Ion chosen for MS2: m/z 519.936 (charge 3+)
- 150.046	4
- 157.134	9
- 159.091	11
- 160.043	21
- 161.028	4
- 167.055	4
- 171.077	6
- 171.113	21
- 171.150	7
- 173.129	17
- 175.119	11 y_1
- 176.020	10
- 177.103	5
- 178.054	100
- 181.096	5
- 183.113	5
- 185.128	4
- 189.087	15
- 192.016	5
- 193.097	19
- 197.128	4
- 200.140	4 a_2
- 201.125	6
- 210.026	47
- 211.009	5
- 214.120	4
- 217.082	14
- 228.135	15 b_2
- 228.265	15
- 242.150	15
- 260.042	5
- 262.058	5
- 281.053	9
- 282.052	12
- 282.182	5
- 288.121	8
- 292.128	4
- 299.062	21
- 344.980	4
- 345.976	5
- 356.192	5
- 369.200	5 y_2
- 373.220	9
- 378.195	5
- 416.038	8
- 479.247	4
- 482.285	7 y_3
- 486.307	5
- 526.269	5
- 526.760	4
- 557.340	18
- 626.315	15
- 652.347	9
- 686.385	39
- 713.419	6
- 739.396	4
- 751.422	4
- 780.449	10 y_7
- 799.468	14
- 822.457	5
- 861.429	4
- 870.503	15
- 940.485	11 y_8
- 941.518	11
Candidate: LNVYQC(cam)GGALIH(cam)R (prob. 0.40) / something unlisted (prob. 0.60)
Precursor neutral mass: 1556.786 Da

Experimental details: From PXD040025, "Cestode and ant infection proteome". The biological material was derived from Temnothorax nylanderi. The digesting enzyme was trypsin. Data were collected with HCD fragmentation on Q Exactive HF.